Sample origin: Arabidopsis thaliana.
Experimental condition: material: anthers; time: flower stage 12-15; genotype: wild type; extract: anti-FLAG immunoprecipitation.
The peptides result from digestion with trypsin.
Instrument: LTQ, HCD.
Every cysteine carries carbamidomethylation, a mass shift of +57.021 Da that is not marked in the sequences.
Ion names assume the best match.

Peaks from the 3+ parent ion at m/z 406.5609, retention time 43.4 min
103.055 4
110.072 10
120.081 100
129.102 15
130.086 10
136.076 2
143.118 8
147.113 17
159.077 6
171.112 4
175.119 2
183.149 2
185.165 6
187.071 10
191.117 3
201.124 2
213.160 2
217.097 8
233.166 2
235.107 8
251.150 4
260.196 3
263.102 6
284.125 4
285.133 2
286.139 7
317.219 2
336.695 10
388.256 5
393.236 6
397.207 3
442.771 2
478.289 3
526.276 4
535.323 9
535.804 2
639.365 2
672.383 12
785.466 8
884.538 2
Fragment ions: {"y1": 147.113, "y2": 260.196, "y3": 317.219, "y4": 388.256, "y5": 535.323, "y6": 672.383, "y6 2+": 336.695, "y7": 785.466, "y7 2+": 393.236, "y8": 884.538, "y8 2+": 442.771, "y9 2+": 478.289, "y10 2+": 535.804, "b2": 263.102, "y1-H2O": 129.102, "y1-NH3": 130.086, "a2": 235.107, "AV-CO internal": 143.118, "DA-CO internal": 159.077, "AV internal": 171.112, "VI-CO internal": 185.165, "DA internal": 187.071, "VI internal": 213.160, "IH internal": 251.150, "HF internal": 285.133, "DAV internal": 286.139, "immonium H": 110.072, "immonium F": 120.081}
Peptide: FDAVIHFAGLK
P(correct): 99%
Chemical formula: C59H88N14O14 | Monoisotopic mass: 1216.6604 Da | Backbone bonds with an ion: 10 of 10 | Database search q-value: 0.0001 | Order not shown by the fragments: none